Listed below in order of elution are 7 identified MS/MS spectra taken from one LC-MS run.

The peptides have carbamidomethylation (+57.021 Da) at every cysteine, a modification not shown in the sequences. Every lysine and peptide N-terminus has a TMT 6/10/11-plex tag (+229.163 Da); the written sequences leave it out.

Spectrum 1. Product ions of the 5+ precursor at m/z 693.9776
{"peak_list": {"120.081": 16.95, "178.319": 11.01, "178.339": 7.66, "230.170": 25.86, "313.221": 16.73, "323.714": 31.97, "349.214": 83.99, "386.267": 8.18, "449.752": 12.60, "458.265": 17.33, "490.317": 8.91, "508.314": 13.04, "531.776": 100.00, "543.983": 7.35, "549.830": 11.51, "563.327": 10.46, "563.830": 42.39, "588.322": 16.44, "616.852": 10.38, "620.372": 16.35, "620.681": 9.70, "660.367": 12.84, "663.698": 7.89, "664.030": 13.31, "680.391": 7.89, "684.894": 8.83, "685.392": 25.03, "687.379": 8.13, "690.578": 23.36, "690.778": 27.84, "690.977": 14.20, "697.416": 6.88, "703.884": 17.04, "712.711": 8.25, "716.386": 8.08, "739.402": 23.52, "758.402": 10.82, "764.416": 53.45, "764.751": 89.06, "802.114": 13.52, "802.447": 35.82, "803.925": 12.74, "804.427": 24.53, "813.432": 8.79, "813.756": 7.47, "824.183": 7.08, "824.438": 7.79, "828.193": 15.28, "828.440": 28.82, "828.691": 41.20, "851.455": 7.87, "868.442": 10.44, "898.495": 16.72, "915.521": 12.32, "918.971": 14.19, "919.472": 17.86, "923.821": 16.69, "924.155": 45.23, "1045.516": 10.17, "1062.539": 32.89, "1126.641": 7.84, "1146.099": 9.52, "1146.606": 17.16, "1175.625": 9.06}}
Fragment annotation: 490.317: y2 +NK, 323.714: y3²⁺ +R, 915.521: y6 +PGD, 458.265: y6²⁺, 616.852: y9²⁺ +GFL, 660.367: y10²⁺ +S, 703.884: y11²⁺ +S, 739.402: y12²⁺ +A, 803.925: y13²⁺ +E, 868.442: y14²⁺ +E, 918.971: y15²⁺ +T, 802.114: y18³⁺ +IPK, 923.821: y21³⁺ +SYD, 386.267: b1 +R, 697.416: b4 +PVD, 349.214: b4²⁺, 1062.539: b7 +SYD, 531.776: b7²⁺, 1175.625: b8 +I, 588.322: b8²⁺, 543.983: b10³⁺ +PK, 620.681: b12³⁺ +TE, 663.698: b13³⁺ +E, 687.379: b14³⁺ +A, 716.386: b15³⁺ +S, 1146.099: b17²⁺ +SG, 813.432: b18³⁺ +F, 898.495: y6-NH3, 449.752: y6-NH3²⁺, 680.391: b4-NH3, 1045.516: b7-NH3, 690.578: precursor-NH3⁵⁺, 120.081: F immonium, 230.170: whole tag, 664.030: b13³⁺+i, 690.778: precursor-NH3⁵⁺+i, 690.977: precursor-NH3⁵⁺+2i, 802.447: y18³⁺+i, 804.427: y13²⁺+i, 919.472: y15²⁺+i, 924.155: y21³⁺+i, 1146.606: b17²⁺+i
Assignment: RPVDSYDIPKTEEASSGFLPGDRNK
Confidence: confident

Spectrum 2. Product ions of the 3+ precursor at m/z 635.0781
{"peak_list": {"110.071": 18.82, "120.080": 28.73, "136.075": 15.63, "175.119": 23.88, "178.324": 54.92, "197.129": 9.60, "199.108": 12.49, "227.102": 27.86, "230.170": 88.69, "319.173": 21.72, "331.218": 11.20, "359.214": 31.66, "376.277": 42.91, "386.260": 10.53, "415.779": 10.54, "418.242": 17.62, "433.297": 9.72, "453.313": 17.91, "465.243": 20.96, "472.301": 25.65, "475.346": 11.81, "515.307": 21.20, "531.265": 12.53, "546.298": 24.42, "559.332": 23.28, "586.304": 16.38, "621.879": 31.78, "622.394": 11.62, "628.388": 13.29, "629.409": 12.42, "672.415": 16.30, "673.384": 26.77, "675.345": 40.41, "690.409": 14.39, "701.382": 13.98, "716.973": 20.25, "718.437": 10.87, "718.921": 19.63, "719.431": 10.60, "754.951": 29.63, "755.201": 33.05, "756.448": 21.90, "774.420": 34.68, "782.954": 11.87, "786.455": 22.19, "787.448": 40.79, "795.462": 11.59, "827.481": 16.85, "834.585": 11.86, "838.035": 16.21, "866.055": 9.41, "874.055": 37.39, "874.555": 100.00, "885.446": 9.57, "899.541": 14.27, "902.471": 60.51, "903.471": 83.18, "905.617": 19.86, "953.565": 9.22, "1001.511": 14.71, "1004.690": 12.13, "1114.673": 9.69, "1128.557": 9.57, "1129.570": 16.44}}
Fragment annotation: 376.277: y1 +K, 834.585: y3 +TK, 905.617: y4 +A, 453.313: y4²⁺, 1004.690: y5 +V, 359.214: b1 +E, 472.301: b2 +I, 559.332: b3 +S, 673.384: b4 +N, 786.455: b5 +L, 899.541: b6 +L, 331.218: a1, 629.409: precursor-NH3³⁺, 230.170: whole tag
Assignment: EISNLLVATKK
Confidence: confident
Apparently also in the isolation window: ELSLDDPEVEQVSGR, 3+, precursor 634.66. Ions: 175.119: y1, 319.173: y3, 418.242: y4, 546.298: y5, 672.415: b4, 675.345: y6, 787.448: b5, 902.471: b6

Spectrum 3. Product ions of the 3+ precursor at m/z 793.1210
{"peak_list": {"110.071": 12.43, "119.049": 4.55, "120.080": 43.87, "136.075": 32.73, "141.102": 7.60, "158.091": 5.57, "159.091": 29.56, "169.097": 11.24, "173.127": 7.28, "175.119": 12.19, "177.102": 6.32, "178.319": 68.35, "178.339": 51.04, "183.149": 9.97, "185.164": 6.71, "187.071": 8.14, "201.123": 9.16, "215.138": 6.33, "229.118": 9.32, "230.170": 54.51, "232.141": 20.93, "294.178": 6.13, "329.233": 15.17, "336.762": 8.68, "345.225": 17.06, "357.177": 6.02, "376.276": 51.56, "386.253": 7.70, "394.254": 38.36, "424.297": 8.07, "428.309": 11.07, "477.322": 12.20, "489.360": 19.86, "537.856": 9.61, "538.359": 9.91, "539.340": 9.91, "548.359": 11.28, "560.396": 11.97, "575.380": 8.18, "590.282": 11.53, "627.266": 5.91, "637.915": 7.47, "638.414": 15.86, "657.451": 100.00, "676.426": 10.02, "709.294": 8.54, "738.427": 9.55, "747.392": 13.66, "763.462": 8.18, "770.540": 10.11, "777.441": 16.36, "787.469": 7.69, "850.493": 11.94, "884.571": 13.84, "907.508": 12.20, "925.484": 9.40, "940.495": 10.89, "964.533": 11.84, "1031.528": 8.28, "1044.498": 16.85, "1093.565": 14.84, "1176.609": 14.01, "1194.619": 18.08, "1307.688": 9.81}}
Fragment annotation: 376.276: y1 +K, 489.360: y2 +I, 560.396: y3 +A, 657.451: y4 +P, 770.540: y5 +L, 884.571: y6 +N, 329.233: b1 +V, 428.309: b2 +V, 575.380: b3 +F, 676.426: b4 +T, 763.462: b5 +S, 850.493: b6 +S, 907.508: b7 +G, 964.533: b8 +G, 1093.565: b9 +E, 1194.619: b10 +T, 1307.688: b11 +L, 1176.609: b10-H2O, 141.102: int(PA-CO), 169.097: int(PA), 187.071: int(GE), 215.138: int(TL), 120.080: F immonium, 159.091: W immonium, 230.170: whole tag
Assignment: VVFTSSGGETLWNLPAIK
Confidence: confident

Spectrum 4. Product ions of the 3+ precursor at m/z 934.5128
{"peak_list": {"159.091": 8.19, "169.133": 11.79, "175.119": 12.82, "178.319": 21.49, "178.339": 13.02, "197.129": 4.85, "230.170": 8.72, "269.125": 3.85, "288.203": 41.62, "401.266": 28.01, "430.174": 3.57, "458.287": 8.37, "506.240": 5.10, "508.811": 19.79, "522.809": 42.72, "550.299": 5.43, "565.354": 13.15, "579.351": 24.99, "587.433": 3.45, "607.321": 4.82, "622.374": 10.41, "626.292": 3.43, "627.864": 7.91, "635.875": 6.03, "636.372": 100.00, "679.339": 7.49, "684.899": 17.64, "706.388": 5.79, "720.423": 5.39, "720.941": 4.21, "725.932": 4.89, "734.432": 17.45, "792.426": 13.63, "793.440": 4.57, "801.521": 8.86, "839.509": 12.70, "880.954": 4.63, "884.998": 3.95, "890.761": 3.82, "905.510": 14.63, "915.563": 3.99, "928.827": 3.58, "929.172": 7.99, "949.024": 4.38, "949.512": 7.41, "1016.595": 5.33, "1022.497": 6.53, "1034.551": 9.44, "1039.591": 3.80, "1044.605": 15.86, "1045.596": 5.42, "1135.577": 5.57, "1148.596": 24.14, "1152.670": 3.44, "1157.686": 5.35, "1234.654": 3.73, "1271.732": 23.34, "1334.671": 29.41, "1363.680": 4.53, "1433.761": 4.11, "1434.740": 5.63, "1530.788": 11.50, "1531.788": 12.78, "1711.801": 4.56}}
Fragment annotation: 175.119: y1 +R, 288.203: y2 +L, 550.299: y4 +FD, 679.339: y5 +E, 792.426: y6 +L, 905.510: y7 +I, 1034.551: y8 +E, 1148.596: y9 +N, 1334.671: y10 +W, 1530.788: y12 +PV, 587.433: b1 +K, 801.521: b3 +VD, 401.266: b3²⁺, 915.563: b4 +N, 458.287: b4²⁺, 1044.605: b5 +E, 522.809: b5²⁺, 1157.686: b6 +L, 579.351: b6²⁺, 1271.732: b7 +N, 636.372: b7²⁺, 684.899: b8²⁺ +P, 734.432: b9²⁺ +V, 949.024: b12²⁺ +WNE, 627.864: b7-NH3²⁺, 169.133: int(PV-CO), 197.129: int(PV), 430.174: int(WNE), 626.292: int(PVWNE), 159.091: W immonium, 230.170: whole tag, 1531.788: y12+i
Assignment: KVDNELNPVWNEILEFDLR
Confidence: confident

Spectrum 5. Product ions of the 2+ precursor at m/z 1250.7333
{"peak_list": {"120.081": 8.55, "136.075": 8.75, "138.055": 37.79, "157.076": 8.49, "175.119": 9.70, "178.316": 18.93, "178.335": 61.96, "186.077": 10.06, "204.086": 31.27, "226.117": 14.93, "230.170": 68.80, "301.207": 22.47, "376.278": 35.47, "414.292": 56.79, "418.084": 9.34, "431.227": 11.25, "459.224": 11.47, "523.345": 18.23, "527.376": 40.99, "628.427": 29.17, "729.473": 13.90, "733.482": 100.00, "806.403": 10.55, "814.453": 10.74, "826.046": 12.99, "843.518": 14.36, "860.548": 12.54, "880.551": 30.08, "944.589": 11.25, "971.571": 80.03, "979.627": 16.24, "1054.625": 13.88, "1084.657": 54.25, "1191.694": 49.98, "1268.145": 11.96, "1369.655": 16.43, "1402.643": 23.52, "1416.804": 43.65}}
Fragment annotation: 376.278: y1 +K, 523.345: y2 +F, 733.482: y4 +PL, 880.551: y5 +F, 979.627: y6 +V, 1191.694: y8 +PD, 1416.804: y10 +PQ, 301.207: b1 +A, 414.292: b2 +L, 527.376: b3 +L, 628.427: b4 +T, 729.473: b5 +T, 843.518: b6 +N, 971.571: b7 +Q, 1084.657: b8 +L, 226.117: int(PQ), 459.224: int(PDVF), 120.081: F immonium, 230.170: whole tag
Assignment: ALLTTNQLPQPDVFPLFK
Confidence: confident

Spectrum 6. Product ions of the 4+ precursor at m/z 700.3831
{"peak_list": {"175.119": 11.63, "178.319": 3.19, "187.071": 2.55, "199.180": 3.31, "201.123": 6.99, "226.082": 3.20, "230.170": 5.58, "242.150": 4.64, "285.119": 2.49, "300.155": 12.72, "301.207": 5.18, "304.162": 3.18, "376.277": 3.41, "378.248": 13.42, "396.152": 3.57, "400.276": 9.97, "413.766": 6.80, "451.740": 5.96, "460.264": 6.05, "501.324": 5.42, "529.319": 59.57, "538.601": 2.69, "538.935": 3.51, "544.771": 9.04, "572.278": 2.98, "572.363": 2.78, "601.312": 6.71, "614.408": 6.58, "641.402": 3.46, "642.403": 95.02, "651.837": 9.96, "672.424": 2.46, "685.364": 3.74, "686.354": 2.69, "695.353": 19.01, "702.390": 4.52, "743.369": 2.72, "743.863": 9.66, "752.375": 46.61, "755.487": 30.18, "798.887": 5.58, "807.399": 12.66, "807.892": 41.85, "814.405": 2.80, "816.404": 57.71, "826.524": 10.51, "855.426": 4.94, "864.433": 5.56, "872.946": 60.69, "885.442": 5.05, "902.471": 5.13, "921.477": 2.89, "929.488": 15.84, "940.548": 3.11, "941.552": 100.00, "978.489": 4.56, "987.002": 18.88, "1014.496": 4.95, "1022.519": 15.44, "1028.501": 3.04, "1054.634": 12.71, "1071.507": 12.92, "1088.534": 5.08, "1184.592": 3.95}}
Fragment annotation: 175.119: y1 +R, 304.162: y2 +E, 460.264: y3 +R, 702.390: y5 +IE, 902.471: y7 +AE, 451.740: y7²⁺, 1088.534: y9 +GE, 544.771: y9²⁺, 601.312: y10²⁺ +L, 651.837: y11²⁺ +T, 695.353: y12²⁺ +S, 752.375: y13²⁺ +N, 816.404: y14²⁺ +Q, 872.946: y15²⁺ +I, 929.488: y16²⁺ +I, 987.002: y17²⁺ +D, 1022.519: y18²⁺ +A, 301.207: b1 +A, 400.276: b2 +V, 529.319: b3 +E, 642.403: b4 +I, 755.487: b5 +L, 826.524: b6 +A, 941.552: b7 +D, 1054.634: b8 +I, 572.278: y4-NH3, 685.364: y5-NH3, 814.405: y6-NH3, 885.442: y7-NH3, 1071.507: y9-NH3, 1184.592: y10-NH3, 686.354: y12-H2O²⁺, 743.369: y13-H2O²⁺, 743.863: y13-NH3²⁺, 807.399: y14-H2O²⁺, 807.892: y14-NH3²⁺, 864.433: y15-NH3²⁺, 978.489: y17-NH3²⁺, 501.324: a3, 614.408: a4, 187.071: int(AD), 242.150: int(IQ), 300.155: int(LAD), 230.170: whole tag
Assignment: AVEILADIIQNSTLGEAEIERER
Confidence: confident

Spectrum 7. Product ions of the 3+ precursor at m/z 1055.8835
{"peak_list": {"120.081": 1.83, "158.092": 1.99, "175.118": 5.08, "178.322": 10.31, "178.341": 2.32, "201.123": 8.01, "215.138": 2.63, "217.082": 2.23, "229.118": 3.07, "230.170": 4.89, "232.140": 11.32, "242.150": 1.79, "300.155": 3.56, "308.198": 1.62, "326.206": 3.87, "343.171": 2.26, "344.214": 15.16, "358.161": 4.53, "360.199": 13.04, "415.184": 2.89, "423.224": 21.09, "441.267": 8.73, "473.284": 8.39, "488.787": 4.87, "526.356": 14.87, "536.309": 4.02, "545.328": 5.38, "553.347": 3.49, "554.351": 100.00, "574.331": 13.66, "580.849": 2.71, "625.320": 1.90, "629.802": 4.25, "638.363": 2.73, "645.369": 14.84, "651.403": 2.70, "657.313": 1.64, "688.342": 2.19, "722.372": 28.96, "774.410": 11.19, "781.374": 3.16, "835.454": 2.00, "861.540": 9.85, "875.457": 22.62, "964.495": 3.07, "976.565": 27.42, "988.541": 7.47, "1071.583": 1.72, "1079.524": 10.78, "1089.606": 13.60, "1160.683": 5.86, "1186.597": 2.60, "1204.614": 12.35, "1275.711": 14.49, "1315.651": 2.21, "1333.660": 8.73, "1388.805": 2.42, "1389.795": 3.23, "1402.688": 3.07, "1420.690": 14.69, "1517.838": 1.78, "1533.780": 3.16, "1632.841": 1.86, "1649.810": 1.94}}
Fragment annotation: 175.118: y1 +R, 232.140: y2 +G, 360.199: y3 +Q, 473.284: y4 +L, 574.331: y5 +T, 645.369: y6 +A, 774.410: y7 +E, 875.457: y8 +T, 988.541: y9 +L, 1204.614: y11 +DT, 1333.660: y12 +E, 1420.690: y13 +S, 1533.780: y14 +L, 344.214: b1 +N, 441.267: b2 +P, 554.351: b3 +L, 651.403: b4 +P, 861.540: b6 +PI, 976.565: b7 +D, 1160.683: b9 +LA, 1275.711: b10 +D, 1388.805: b11 +I, 1517.838: b12 +E, 158.092: y1-NH3, 343.171: y3-NH3, 1071.583: y10-H2O, 1186.597: y11-H2O, 1315.651: y12-H2O, 1402.688: y13-H2O, 526.356: a3, 201.123: int(LS), 215.138: int(TL), 217.082: int(SE), 229.118: int(ID), 242.150: int(LQ), 300.155: int(DLA), 308.198: int(PLP), 358.161: int(DIE), 415.184: int(DLAD), 423.224: int(PPID), 536.309: int(PPIDL), 625.320: int(PIDLAD), 230.170: whole tag
Assignment: NPLPPIDLADIEDLSEDTLTEATLQGR
Confidence: confident

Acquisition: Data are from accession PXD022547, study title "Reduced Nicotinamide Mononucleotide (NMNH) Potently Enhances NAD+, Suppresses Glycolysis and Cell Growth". Sample species: Homo sapiens. Sample conditions: material: cultured cells. Protease: trypsin. Mass spectrometer: Orbitrap Fusion Lumos. Fragmentation method: HCD.